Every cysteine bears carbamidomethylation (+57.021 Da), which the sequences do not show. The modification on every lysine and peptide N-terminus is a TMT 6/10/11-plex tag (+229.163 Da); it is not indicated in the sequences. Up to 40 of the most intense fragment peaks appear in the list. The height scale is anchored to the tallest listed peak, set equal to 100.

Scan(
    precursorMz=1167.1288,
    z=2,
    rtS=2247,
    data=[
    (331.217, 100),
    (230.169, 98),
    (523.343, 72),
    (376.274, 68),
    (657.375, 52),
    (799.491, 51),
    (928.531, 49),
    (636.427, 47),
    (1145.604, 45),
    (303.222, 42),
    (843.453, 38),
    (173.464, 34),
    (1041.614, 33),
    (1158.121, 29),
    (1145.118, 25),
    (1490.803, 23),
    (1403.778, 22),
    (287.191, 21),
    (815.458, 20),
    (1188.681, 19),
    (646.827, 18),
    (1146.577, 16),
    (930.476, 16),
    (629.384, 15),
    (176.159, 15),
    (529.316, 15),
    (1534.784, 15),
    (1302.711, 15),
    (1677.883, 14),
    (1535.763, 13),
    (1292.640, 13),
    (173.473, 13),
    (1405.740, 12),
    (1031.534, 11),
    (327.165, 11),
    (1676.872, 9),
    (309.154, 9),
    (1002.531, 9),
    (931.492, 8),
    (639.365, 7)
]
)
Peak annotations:
* 376.274 = y1 +K
* 523.343 = y2 +F
* 636.427 = y3 +L
* 799.491 = y4 +Y
* 928.531 = y5 +E
* 1041.614 = y6 +L
* 1188.681 = y7 +F
* 1403.778 = y9 +TN
* 1490.803 = y10 +S
* 1676.872 = y11 +W
* 331.217 = b1 +T
* 529.316 = b3 +PT
* 657.375 = b4 +Q
* 843.453 = b5 +W
* 930.476 = b6 +S
* 1031.534 = b7 +T
* 1292.640 = b9 +NF
* 1405.740 = b10 +L
* 639.365 = b4-18
* 303.222 = a1
* 629.384 = a4
* 815.458 = a5
* 1158.121 = precursor-18(2+)
* 309.154 = internal PTQ-18
* 327.165 = internal PTQ
* 230.169 = intact tag
* 1677.883 = y11 13C
Likeliest peptide: TPTQWSTNFLEYLFK
Confidence: high, 99%
Also possible: n/a
Modified residues: only the fixed ones | Chemical formula: C106[13C]8H167N21[15N]2O29 | Share of listed intensity explained: 78% | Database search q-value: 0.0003 | Residues whose order the peaks leave open: P2-T3

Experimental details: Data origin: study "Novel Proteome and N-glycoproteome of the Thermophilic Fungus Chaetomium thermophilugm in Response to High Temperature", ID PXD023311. The sample comes from Thermochaetoides thermophila. The peptides come from proteins digested with trypsin. Mass spectrometer Q Exactive Plus, fragmentation HCD.